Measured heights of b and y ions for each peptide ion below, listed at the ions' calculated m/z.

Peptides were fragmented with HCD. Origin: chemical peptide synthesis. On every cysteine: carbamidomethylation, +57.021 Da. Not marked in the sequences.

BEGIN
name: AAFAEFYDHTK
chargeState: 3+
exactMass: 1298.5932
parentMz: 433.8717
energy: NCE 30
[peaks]
  1010.4578,54.00 "y8"
  939.4207,73.00 "y7"
  810.3781,100.00 "y6"
  663.3097,75.00 "y5"
  579.2667,20.00 "y9(2+)"
  505.7325,36.01 "y8(2+)"
  500.2463,43.99 "y4"
  470.2140,11.00 "y7(2+)"
  405.6927,35.01 "y6(2+)"
  385.2194,47.00 "y3"
  332.1585,9.00 "y5(2+)"
  290.1499,21.00 "b3"
  248.1605,22.00 "y2"
  193.1133,2.00 "y3(2+)"
  147.1128,10.00 "y1"
  143.0815,66.99 "b2"
END

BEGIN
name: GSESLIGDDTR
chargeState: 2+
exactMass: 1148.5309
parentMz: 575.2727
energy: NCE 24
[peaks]
  1005.4847,2.00 "y9"
  876.4421,15.00 "y8"
  789.4101,12.00 "y7"
  676.3260,70.02 "y6"
  587.3035,10.00 "b6"
  563.2420,100.00 "y5"
  506.2205,8.00 "y4"
  503.2460,3.00 "y9(2+)"
  474.2195,20.00 "b5"
  391.1936,5.00 "y3"
  361.1354,9.00 "b4"
  276.1666,16.00 "y2"
  274.1034,4.00 "b3"
  175.1190,1.00 "y1"
  145.0608,5.00 "b2"
END

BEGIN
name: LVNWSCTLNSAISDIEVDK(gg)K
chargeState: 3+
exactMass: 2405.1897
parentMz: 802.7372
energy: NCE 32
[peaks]
  1432.7278,11.00 "y12"
  1318.6849,18.01 "y11"
  1231.6528,12.00 "y10"
  1175.5514,8.00 "b10"
  1160.6157,34.01 "y9"
  1047.5317,100.00 "y8"
  974.4764,12.00 "b8"
  960.4996,25.00 "y7"
  845.4727,21.00 "y6"
  773.4096,8.00 "y13(2+)"
  732.3887,56.01 "y5"
  603.3461,28.00 "y4"
  600.3140,7.00 "b5"
  513.2820,8.00 "b4"
  504.2776,29.00 "y3"
  389.2507,46.00 "y2"
  327.2027,26.00 "b3"
  213.1598,31.01 "b2"
  147.1128,11.00 "y1"
END